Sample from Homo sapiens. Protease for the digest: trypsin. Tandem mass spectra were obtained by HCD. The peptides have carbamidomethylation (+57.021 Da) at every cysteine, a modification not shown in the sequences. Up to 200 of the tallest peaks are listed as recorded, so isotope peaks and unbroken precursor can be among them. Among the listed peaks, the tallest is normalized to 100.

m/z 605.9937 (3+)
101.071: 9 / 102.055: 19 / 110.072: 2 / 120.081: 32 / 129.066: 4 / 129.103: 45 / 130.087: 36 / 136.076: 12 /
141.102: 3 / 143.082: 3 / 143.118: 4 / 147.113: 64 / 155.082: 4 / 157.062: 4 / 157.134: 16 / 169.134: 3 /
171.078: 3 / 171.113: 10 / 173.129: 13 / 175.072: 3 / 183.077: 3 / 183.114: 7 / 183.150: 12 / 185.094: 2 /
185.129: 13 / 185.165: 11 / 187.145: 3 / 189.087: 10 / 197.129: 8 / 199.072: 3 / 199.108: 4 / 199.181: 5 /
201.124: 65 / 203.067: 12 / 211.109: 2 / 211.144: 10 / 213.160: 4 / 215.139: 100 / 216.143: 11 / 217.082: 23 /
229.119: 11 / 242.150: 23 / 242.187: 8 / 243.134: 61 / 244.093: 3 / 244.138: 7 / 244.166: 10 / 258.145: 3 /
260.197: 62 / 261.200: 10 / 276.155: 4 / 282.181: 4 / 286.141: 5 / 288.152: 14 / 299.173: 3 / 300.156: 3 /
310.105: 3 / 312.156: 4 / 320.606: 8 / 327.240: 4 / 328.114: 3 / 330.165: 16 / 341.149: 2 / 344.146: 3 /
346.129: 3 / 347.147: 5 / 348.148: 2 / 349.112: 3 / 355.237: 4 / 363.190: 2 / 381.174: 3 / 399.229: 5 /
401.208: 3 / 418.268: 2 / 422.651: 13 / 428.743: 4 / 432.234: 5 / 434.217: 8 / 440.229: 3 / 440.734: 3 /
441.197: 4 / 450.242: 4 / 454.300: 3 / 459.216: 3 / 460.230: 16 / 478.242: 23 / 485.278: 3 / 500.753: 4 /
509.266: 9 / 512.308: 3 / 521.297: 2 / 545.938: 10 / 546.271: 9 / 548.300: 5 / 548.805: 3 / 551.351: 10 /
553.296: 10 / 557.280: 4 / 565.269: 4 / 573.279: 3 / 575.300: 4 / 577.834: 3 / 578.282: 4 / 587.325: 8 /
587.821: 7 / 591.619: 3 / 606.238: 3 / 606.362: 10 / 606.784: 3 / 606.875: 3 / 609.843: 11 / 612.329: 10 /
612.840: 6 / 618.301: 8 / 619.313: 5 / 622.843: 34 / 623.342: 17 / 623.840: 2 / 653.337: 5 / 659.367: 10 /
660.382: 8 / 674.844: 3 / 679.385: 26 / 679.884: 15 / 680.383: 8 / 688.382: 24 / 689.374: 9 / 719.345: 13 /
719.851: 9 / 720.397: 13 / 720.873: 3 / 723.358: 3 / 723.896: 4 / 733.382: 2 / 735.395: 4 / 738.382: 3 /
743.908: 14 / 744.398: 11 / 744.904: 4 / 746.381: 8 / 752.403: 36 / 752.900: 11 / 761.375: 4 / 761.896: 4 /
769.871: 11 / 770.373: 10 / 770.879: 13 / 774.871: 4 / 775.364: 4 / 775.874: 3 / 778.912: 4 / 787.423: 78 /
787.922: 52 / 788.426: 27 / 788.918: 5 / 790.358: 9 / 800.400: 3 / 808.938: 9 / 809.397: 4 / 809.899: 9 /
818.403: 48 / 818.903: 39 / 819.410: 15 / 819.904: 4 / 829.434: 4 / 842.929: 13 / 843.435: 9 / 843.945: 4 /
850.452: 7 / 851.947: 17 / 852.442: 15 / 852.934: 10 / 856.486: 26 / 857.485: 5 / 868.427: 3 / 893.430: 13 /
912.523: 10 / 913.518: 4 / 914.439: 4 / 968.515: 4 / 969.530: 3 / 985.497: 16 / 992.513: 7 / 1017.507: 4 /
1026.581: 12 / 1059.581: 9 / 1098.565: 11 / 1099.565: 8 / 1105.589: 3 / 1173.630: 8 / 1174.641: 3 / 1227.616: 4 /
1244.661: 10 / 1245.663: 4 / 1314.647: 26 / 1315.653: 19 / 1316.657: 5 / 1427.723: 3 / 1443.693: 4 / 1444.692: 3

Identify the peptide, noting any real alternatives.
LESELANFGPRINDIK (near certain)

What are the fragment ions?
147.113 y1+, 260.197 y2+, 912.523 y8+, 1059.581 y9+, 1173.630 y10+, 587.325 y10++, 1244.661 y11+, 622.843 y11++, 679.385 y12++, 743.908 y13++, 787.423 y14++, 851.947 y15++, 243.134 b2+, 330.165 b3+, 459.216 b4+, 129.103 y1-H2O+, 130.087 y1-NH3+, 242.187 y2-H2O+, 521.297 y9-H2O++, 735.395 y13-NH3++, 778.912 y14-NH3++, 842.929 y15-H2O++, 312.156 b3-H2O+, 441.197 b4-H2O+, 769.871 b14-H2O++, 215.139 a2+, 299.173 internal-LAN, 102.055 E immonium, 120.081 F immonium, 216.143 a2+ isotope, 244.138 b2+ isotope, 261.200 y2+ isotope, 587.821 y10++ isotope, 623.342 y11++ isotope, 623.840 y11++ 2nd isotope, 679.884 y12++ isotope, 680.383 y12++ 2nd isotope, 770.373 b14-H2O++ isotope, 770.879 b14-H2O++ 2nd isotope, 787.922 y14++ isotope, 788.426 y14++ 2nd isotope, 843.435 y15-H2O++ isotope, 852.442 y15++ isotope, 1174.641 y10+ isotope, 1245.663 y11+ isotope